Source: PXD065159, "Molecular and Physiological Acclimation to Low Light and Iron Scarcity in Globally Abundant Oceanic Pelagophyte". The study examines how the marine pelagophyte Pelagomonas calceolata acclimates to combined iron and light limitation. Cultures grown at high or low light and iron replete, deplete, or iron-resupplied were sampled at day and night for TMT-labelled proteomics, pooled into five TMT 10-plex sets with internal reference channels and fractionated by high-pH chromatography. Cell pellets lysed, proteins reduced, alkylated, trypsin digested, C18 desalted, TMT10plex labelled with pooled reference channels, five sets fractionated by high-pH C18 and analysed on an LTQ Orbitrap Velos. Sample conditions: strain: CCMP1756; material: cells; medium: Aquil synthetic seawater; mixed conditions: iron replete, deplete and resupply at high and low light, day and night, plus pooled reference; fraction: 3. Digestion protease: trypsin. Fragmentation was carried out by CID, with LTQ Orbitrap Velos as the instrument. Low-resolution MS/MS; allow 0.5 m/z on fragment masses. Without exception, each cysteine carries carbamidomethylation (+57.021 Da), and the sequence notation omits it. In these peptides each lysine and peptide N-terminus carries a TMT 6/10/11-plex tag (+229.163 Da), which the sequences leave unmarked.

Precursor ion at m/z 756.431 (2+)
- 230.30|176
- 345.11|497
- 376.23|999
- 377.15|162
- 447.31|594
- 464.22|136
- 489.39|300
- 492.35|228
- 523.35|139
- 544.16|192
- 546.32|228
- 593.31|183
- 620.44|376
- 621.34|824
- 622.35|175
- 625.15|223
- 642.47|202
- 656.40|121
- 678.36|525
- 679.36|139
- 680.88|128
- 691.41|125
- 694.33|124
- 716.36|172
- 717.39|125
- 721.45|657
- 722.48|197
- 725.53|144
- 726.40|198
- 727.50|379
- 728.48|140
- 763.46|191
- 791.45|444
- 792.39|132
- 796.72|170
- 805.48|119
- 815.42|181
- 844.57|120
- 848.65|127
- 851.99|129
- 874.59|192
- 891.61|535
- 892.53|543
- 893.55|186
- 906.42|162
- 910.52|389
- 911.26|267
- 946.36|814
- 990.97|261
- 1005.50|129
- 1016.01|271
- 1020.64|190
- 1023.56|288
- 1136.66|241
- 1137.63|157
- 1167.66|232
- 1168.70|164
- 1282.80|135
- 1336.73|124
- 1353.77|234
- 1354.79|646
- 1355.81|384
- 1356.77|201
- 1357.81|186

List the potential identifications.
DFEGLTMIK
ID confidence: almost certain

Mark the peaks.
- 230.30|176 unassigned
- 345.11|497 b1
- 376.23|999 y1
- 377.15|162 y1 M+1
- 447.31|594 unassigned
- 464.22|136 a2
- 489.39|300 y2
- 492.35|228 b2
- 523.35|139 unassigned
- 544.16|192 unassigned
- 546.32|228 unassigned
- 593.31|183 a3
- 620.44|376 y3
- 621.34|824 b3
- 622.35|175 b3 M+1
- 625.15|223 unassigned
- 642.47|202 unassigned
- 656.40|121 unassigned
- 678.36|525 b4
- 679.36|139 b4 M+1
- 680.88|128 unassigned
- 691.41|125 unassigned
- 694.33|124 unassigned
- 716.36|172 unassigned
- 717.39|125 unassigned
- 721.45|657 y4
- 722.48|197 y4 M+1
- 725.53|144 unassigned
- 726.40|198 unassigned
- 727.50|379 unassigned
- 728.48|140 unassigned
- 763.46|191 a5
- 791.45|444 b5
- 792.39|132 b5 M+1
- 796.72|170 unassigned
- 805.48|119 unassigned
- 815.42|181 unassigned
- 844.57|120 unassigned
- 848.65|127 unassigned
- 851.99|129 unassigned
- 874.59|192 unassigned
- 891.61|535 y6
- 892.53|543 b6
- 893.55|186 b6 M+1
- 906.42|162 unassigned
- 910.52|389 unassigned
- 911.26|267 unassigned
- 946.36|814 unassigned
- 990.97|261 unassigned
- 1005.50|129 b7-H2O
- 1016.01|271 unassigned
- 1020.64|190 y7
- 1023.56|288 b7
- 1136.66|241 b8
- 1137.63|157 b8 M+1
- 1167.66|232 y8
- 1168.70|164 y8 M+1
- 1282.80|135 unassigned
- 1336.73|124 unassigned
- 1353.77|234 unassigned
- 1354.79|646 unassigned
- 1355.81|384 unassigned
- 1356.77|201 unassigned
- 1357.81|186 unassigned

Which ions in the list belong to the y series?
y1, y2, y3, y4, y6, y7 and y8.

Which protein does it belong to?
BolA-like protein (PCAL00307_LOCUS17037, A0A7S4EB40), residues 253 to 261 (shared; other genes: 1).